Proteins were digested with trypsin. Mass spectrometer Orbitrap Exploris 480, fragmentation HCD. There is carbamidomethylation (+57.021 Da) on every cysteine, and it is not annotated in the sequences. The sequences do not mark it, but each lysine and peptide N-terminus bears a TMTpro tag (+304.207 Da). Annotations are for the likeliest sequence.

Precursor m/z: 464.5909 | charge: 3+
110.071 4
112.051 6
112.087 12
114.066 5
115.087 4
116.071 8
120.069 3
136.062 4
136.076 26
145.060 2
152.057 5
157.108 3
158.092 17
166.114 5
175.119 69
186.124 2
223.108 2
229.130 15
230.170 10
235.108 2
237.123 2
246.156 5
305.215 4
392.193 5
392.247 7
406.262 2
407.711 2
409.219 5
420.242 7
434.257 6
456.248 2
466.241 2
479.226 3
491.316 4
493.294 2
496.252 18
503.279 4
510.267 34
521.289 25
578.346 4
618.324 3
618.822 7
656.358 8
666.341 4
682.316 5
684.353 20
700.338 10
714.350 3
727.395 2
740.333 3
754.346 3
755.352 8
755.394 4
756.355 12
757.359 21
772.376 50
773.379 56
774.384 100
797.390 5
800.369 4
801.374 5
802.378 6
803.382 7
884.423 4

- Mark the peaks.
  175.119 (y1); 158.092 (y1-NH3); 112.087 (imm R-NH3); 700.338 (y5-NH3); 392.247 (b1); 166.114 (y2++); 797.390 (y6-NH3); 578.346 (b3); 491.316 (b2); 884.423 (y7-NH3); 305.215 (tag ion); 157.108 (y1-H2O); 407.711 (y6++)

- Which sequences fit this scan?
  1. SVSPEQERR | 99%

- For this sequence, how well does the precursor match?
  Calculated m/z 464.5903 implies an error of +1.4 ppm.

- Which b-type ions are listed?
  b1, b2 and b3.

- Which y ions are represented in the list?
  y1, y2 and y6.

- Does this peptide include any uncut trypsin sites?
  1, C-terminal to R8.